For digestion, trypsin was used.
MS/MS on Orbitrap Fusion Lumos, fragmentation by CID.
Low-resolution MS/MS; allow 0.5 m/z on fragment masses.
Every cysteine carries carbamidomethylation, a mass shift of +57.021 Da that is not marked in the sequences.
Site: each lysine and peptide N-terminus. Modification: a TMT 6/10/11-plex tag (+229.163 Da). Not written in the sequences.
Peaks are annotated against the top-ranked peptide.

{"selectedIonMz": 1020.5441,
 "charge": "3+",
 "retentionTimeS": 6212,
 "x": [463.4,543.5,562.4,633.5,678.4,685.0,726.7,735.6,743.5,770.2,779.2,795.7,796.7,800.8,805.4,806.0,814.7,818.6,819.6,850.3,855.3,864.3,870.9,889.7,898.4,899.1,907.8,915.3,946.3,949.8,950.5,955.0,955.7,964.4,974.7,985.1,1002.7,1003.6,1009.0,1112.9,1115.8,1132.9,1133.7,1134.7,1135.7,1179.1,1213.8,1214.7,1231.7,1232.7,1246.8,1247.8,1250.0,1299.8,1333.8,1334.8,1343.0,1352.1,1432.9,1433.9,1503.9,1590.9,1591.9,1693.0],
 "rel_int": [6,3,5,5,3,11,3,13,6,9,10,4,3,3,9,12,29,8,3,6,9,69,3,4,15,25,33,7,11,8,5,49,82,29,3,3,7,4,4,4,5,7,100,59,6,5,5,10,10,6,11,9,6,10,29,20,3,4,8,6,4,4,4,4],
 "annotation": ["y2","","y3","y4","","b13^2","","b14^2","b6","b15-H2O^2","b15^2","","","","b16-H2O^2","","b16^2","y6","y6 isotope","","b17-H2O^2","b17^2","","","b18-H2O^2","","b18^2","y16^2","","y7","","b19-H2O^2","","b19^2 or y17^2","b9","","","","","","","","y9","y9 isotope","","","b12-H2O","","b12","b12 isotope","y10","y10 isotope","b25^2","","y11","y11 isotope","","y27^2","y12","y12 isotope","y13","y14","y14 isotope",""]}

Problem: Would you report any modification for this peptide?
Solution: No, nothing to report.

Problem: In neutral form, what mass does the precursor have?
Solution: In daltons, 3058.610, from (m/z − 1.00728) × 3.

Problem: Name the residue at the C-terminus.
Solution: K, that is, lysine.

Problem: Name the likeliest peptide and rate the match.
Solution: QGASVASGSGTVHTSAVSLPSMNAAVSK
Reliability: very high, 99%

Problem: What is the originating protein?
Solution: Nuclear factor related to kappa-B-binding protein (NFRKB, Q6P4R8), residues 1113 to 1140.

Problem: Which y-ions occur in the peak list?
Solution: y2, y3, y4, y6, y7, y9, y10, y11, y12, y13, y14, y16 and y27.

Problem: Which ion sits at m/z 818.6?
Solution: The m/z 818.6 peak is y6, meaning the last 6 residues (NAAVSK), charge 1+.